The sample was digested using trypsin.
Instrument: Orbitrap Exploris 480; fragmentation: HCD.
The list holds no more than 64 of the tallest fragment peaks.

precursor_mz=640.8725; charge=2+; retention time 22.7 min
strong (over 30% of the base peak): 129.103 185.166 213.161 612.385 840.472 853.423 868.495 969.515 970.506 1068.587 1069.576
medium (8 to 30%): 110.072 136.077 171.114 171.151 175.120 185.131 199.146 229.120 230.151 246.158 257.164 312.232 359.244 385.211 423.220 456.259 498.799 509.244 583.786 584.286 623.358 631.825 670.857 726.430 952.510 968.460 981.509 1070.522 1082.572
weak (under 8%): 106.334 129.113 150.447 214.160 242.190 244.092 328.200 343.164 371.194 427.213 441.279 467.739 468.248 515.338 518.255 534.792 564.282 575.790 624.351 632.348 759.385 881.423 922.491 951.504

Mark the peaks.
y1 175.120 | y2 246.158 | y3 359.244 | y5 515.338 | y6 612.385 | y7 726.430 | y8 840.472 | y9 969.515 | y10 1068.587 | y10 2+ 534.792 | b2 213.161 | b3 312.232 | b4 441.279 | b9 922.491 | y9-H2O 951.504 | a2 185.166 | LA internal 185.131 | VE internal 229.120 | EN internal 244.092 | VEN internal 343.164 | immonium R 129.113

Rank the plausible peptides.
VLVENNPGVLAR
Match confidence: 99%
Competing matches: none found